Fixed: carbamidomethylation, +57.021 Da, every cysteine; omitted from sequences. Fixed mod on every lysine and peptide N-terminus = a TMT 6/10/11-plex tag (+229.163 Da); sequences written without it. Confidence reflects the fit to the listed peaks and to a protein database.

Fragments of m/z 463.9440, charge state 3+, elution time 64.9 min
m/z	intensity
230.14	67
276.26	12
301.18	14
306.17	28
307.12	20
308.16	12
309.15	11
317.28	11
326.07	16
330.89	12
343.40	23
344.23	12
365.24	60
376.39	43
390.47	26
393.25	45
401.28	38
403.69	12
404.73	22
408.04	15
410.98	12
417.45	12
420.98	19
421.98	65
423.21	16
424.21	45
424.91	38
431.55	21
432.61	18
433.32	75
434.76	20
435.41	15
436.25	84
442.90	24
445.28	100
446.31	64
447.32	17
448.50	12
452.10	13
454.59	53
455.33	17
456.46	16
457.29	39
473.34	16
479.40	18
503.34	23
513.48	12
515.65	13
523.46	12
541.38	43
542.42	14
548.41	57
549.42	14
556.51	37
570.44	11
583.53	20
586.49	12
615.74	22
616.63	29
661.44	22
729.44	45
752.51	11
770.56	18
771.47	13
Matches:
1. APIAM(ox)IDGK [0.90]
Precursor mass error: -0.1 ppm
Explained intensity: 25%
Bond coverage: 6 of 8
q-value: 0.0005
Peak identities: {"376.39": "y1", "433.32": "y2", "548.41": "y3", "661.44": "y4", "404.73": "y5 2+", "301.18": "b1", "729.44": "b5", "365.24": "b5 2+", "421.98": "b6 2+", "479.40": "b7 2+", "549.42": "y3 M+1"}

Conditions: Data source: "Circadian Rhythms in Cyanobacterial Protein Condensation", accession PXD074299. Biological source: Synechococcus elongatus PCC 7942 = FACHB-805. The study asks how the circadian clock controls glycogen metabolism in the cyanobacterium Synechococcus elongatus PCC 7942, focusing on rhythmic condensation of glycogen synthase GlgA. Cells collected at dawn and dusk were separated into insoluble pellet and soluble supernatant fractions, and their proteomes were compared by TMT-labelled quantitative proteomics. Pellet and supernatant proteins chloroform-methanol extracted, trypsin digested, TMT labelled and fractionated; nano C18 Reprosil column, 180 min ACN gradient, Orbitrap Fusion Lumos DDA top20 HCD. Conditions of this sample: strain: PCC 7942; time: dusk; extract: insoluble pellet fraction. Digest: trypsin. The peptide ions were fragmented by CID; the mass spectrometer was Orbitrap Fusion Lumos. The fragment scans are low resolution (about ±0.5 m/z).